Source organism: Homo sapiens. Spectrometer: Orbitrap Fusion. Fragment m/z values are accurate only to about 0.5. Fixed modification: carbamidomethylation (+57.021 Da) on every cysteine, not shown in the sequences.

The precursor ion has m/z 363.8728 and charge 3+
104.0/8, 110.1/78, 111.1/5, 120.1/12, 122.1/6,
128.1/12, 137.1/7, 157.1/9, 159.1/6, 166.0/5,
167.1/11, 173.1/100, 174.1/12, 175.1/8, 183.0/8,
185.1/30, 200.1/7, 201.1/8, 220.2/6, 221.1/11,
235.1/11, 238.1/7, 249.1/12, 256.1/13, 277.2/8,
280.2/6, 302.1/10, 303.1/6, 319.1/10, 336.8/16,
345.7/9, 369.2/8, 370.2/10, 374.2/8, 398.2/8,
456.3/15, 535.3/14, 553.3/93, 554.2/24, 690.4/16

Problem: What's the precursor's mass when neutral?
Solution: Neutral mass: 1088.597 Da; formula: (m/z − 1.00728) × 3.

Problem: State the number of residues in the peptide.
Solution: The peptide has 10 residues.

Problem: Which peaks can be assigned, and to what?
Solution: y1 = 185.1 | y3 = 369.2 | y4 = 456.3 | y5 = 553.3 | y5++ = 277.2 | y6 = 690.4 | y6++ = 345.7 | b2 = 201.1 | y1-H2O = 167.1 | y2-H2O = 280.2 | y6-H2O++ = 336.8 | b2-H2O = 183.0 | a2 = 173.1 | immonium H = 110.1 | y5 M+1 = 554.2

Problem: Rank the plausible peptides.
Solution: SLAQHPSALR[Label:13C(6)15N(4)]
Est. probability: 99%

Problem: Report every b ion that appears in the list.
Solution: b2.

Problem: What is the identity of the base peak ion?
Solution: Ion a2 is the peak at m/z 173.1: the first 2 residues (SL), charge 1+, minus CO.

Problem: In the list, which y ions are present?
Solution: y1, y3, y4, y5 and y6.

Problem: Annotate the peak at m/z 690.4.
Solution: Peak at m/z 690.4, assigned y6: the last 6 residues (HPSALR), charge 1+.